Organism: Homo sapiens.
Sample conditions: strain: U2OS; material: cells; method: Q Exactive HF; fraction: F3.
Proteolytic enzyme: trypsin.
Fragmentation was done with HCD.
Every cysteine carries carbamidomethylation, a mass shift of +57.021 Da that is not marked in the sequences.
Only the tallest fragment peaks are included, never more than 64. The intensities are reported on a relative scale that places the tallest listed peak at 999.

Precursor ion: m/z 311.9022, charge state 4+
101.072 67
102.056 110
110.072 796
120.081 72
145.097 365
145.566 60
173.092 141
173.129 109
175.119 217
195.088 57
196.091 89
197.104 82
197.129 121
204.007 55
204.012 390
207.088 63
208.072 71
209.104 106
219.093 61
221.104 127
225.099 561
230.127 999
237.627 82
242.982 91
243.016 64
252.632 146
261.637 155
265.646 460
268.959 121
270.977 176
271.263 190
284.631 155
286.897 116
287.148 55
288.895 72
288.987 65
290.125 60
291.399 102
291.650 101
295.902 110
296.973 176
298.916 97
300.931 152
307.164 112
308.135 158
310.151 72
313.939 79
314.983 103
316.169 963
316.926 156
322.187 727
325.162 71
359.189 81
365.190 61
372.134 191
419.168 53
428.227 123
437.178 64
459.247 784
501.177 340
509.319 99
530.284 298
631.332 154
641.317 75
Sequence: SHM[Oxidation]ELTAHFR [very high, 99%]
Mods: oxidation on M3
Theoretical neutral mass: 1243.5768 Da
Precursor mass error: +2.3 ppm
Matched intensity: 66%
Backbone bonds with an ion: 8 of 9
Residues the ladder does not order: S1-H2
Peak annotations: 102.056 = imm E; 110.072 = imm H; 120.081 = imm F; 145.097 = internal TA-CO; 173.092 = internal TA; 175.119 = y1; 197.104 = a2; 207.088 = b2-H2O; 209.104 = internal AH; 225.099 = b2; 230.127 = y3++; 265.646 = y4++; 295.902 = precursor-CH4SO++++; 307.164 = y5-H2O++; 308.135 = b3-CH4SO; 310.151 = internal TAH; 316.169 = y5++; 322.187 = y2; 372.134 = b3; 428.227 = y7-H2O++; 437.178 = b4-CH4SO; 459.247 = y3; 501.177 = b4; 530.284 = y4; 631.332 = y5